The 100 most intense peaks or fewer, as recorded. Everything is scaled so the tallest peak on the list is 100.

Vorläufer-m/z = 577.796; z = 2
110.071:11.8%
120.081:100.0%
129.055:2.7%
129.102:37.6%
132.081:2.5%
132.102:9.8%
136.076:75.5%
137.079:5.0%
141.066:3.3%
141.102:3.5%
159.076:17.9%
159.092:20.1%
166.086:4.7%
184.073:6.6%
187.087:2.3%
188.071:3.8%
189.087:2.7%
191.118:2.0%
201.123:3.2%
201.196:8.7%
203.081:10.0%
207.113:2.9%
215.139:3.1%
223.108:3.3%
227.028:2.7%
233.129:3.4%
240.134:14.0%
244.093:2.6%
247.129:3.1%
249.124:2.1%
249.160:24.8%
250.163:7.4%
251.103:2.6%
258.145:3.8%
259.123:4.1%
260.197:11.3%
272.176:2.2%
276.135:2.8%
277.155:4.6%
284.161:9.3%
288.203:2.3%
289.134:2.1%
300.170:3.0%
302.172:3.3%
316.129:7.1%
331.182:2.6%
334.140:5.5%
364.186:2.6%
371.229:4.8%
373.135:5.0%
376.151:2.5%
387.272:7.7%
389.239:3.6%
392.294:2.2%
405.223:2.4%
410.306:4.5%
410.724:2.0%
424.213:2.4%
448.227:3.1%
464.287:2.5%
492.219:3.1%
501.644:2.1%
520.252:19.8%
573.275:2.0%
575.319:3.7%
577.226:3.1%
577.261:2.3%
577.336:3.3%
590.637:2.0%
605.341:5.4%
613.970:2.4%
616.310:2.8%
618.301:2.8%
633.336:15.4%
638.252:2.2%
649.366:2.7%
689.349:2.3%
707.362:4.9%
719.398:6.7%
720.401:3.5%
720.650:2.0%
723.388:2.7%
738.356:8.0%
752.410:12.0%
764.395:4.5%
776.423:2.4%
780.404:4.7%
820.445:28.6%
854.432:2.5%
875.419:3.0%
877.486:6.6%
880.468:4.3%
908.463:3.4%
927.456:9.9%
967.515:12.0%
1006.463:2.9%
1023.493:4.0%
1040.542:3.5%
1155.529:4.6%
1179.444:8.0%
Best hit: RYAEIFQDL
Confidence: 99%
Molecular formula: C53H79N13O16
Theoretical neutral mass: 1153.5768 Da
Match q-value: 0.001
Protein match: Protein virilizer homolog (VIRMA, Q69YN4)
Position in protein: 1255-1263
Species: Homo sapiens
Measured neutral mass: 1153.577 Da
Order not shown by the fragments: R1-E4
Fragment annotation: Imm-F (120.08) | y1 (132.10) | Imm-Y (136.08) | Imm-Y+i (137.08) | y2 (247.13) | b4 (520.25) | a5 (605.34) | b5-NH3 (616.31) | b5 (633.34) | a6 (752.41) | b6 (780.40) | a7 (880.47) | b7 (908.46) | b8-NH3 (1006.46) | b8 (1023.49)
Looks chimeric with: DAFTFRHFL (2+), giving b3 (334.14) | y5 (719.40) | b6 (738.36) | y6 (820.45) | b7 (875.42) | y7 (967.52)

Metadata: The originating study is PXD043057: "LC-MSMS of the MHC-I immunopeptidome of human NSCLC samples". The specimen is from Homo sapiens. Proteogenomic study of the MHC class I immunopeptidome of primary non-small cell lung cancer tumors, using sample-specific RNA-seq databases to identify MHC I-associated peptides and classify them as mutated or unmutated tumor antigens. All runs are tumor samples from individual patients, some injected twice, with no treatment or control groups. Experimental condition: material: lung tumor tissue; clinical group: non-small cell lung carcinoma; extract: MHC class I immunoprecipitation (W6/32), eluted peptides. No protease digestion was performed before the peptides were measured. Spectra were acquired on orbitrap.